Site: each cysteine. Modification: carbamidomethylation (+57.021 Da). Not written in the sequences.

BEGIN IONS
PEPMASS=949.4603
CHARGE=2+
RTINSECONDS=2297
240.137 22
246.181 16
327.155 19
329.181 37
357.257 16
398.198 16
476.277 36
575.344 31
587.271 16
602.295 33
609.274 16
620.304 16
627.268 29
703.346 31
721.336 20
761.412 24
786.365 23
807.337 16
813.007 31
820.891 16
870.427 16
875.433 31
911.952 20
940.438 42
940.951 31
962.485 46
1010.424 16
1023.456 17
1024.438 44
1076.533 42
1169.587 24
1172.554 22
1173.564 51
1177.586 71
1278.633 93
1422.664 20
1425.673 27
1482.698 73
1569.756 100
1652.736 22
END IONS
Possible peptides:
* GTVASGFTTNSNGEVTEVK, confident, 99%
Molecular formula: C79H128N22O32
Theoretical neutral mass: 1896.9065 Da
Share of listed intensity explained: 73%
Bonds covered: 14 of 18
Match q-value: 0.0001
Measured neutral mass: 1896.906 Da
Stretches of unproven order: G1-T2, G13-E14, T16-E17, V18-K19
Fragment matches: 246.181: y2, 476.277: y4, 575.344: y5, 761.412: y7, 875.433: y8, 962.485: y9, 1076.533: y10, 1177.586: y11, 1278.633: y12, 1425.673: y13, 1482.698: y14, 1569.756: y15, 820.891: y16++, 870.427: y17++, 329.181: b4, 620.304: b7, 1023.456: b11, 1422.664: b15, 1652.736: b17, 911.952: y18-H2O++, 240.137: b3-H2O, 398.198: b5-H2O, 602.295: b7-H2O, 703.346: b8-H2O, 940.438: precursor-H2O++, 940.951: precursor-NH3++

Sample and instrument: Sample organism: Arabidopsis thaliana. The enzyme used for digestion was trypsin. Measured on TripleTOF 5600.